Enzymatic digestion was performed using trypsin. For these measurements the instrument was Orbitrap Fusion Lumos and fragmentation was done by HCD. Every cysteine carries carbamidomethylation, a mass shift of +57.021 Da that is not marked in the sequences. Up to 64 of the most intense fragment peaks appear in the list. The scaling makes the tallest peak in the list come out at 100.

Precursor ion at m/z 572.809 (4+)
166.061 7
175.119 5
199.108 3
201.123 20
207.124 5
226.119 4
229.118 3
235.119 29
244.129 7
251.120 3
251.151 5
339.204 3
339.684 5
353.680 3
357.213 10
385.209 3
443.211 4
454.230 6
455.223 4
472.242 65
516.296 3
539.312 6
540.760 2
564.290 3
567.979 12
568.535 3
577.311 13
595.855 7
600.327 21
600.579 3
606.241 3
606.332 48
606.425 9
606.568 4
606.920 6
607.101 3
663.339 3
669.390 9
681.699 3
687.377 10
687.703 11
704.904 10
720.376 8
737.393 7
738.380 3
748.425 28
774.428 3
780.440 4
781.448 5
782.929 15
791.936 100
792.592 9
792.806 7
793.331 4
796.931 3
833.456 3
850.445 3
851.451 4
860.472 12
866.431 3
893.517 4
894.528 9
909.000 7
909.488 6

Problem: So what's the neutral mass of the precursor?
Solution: 2287.207 Da [(m/z − 1.00728) × 4].

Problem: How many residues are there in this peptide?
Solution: Residue count: 20.

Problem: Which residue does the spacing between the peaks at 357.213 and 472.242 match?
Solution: Here the gap is 115.029, a match for aspartate (D) with its residue mass of 115.027.

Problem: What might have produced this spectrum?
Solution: DLKDPHSSAFLNLIGYVSRR [high, 99%]

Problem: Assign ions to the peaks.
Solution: 175.12 y(1) +R, 737.39 y(6), 539.31 y(9)++ +NLI, 595.86 y(10)++ +L, 669.39 y(11)++ +F, 704.90 y(12)++ +A, 748.43 y(13)++ +S, 791.94 y(14)++ +S, 860.47 y(15)++ +H, 909.00 y(16)++ +P, 606.33 y(16)+++, 687.38 y(18)+++ +KD, 229.12 b(2) +DL, 357.21 b(3) +K, 472.24 b(4) +D, 353.68 b(6)++ +PH, 663.34 b(12)++, 720.38 y(6)-NH3, 833.46 y(7)-NH3, 782.93 y(14)-H2O++, 851.45 y(15)-H2O++, 339.20 b(3)-H2O, 454.23 b(4)-H2O, 455.22 b(4)-NH3, 540.76 b(10)-H2O++, 201.12 a(2), 207.12 internal PH-CO, 235.12 internal PH, 244.13 internal KD

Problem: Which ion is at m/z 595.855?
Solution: m/z 595.855, ion y(10)++, the last 10 residues (LNLIGYVSRR), charge 2+.

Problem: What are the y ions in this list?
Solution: y1, y6, y9, y10, y11, y12, y13, y14, y15, y16 and y18.